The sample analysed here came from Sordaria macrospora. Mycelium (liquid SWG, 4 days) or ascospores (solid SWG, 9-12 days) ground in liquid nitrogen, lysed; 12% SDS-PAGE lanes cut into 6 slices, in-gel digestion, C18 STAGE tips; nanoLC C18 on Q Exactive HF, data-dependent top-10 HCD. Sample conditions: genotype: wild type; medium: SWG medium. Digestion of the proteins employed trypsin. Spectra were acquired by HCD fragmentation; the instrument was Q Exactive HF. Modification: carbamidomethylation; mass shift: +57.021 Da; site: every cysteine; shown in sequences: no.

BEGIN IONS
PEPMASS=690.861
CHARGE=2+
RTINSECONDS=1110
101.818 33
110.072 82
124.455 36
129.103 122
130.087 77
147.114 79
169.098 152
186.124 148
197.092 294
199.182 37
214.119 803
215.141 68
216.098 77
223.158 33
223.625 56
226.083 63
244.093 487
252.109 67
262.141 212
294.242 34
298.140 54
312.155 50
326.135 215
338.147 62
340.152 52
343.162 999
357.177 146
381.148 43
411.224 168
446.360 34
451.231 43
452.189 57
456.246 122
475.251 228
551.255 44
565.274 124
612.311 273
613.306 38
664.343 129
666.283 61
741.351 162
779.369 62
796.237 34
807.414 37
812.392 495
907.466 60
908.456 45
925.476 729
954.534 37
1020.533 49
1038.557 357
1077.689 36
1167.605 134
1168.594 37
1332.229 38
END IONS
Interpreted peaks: [(147.114, "y1 +K"), (262.141, "y2 +D"), (475.251, "y4 +NV"), (612.311, "y5 +H"), (741.351, "y6 +E"), (812.392, "y7 +A"), (925.476, "y8 +L"), (1038.557, "y9 +I"), (1167.605, "y10 +E"), (214.119, "b2 +VN"), (343.162, "b3 +E"), (456.246, "b4 +I"), (129.103, "y1-H2O"), (130.087, "y1-NH3"), (907.466, "y8-H2O"), (908.456, "y8-NH3"), (197.092, "b2-NH3"), (326.135, "b3-NH3"), (186.124, "a2"), (216.098, "int. NE-CO"), (226.083, "int. NE-H2O"), (244.093, "int. NE"), (252.109, "int. HN"), (338.147, "int. AEH"), (357.177, "int. NEI"), (451.231, "int. LAEH"), (452.189, "int. AEHN"), (110.072, "immonium H")]
Interpretation: VNEILAEHNVDK
Confidence: firm, 99%
Runners-up: none found
Elemental formula: C59H97N17O21
Monoisotopic mass: 1379.7045 Da
Protein match: 2-oxoglutarate reductase (SMACR_04507, A0A8S8ZX46)
Observed mass: 1379.707 Da